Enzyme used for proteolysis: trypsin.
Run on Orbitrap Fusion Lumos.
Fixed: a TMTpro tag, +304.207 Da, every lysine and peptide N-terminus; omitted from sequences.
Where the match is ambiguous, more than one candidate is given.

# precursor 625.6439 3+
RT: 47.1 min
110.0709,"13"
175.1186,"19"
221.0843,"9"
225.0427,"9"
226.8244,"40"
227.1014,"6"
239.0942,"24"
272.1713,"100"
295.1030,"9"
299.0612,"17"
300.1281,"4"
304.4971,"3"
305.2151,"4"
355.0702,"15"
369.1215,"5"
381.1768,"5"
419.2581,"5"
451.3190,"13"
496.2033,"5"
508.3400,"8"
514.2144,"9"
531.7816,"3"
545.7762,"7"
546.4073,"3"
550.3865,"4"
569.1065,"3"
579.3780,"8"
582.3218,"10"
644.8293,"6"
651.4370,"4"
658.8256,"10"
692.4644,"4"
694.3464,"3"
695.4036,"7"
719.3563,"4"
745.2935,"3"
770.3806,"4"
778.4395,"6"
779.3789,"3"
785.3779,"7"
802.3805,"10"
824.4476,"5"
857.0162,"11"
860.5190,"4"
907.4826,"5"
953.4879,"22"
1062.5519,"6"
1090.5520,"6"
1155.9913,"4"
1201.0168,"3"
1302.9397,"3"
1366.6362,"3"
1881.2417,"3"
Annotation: y2 = 272.1713; b5 = 953.4879; y1 = 175.1186; H immonium = 110.0709; b2 = 582.3218; b11++ = 802.3805; b8++ = 658.8256; int. PEATD = 514.2144; b6++ = 545.7762; y7 = 785.3779; b3 = 695.4036; int. PE = 227.1014; b6 = 1090.5520; a6 = 1062.5519; b1 = 419.2581; b4 = 824.4476; cleaved tag = 305.2151; b9++ = 694.3464
Best candidate: NYLT[Formyl]EHPEATDPR
Estimated confidence: probable, 90%
PTMs: formylation on T4
Mass error: -1.7 ppm
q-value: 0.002
Neutral mass: 1873.910 Da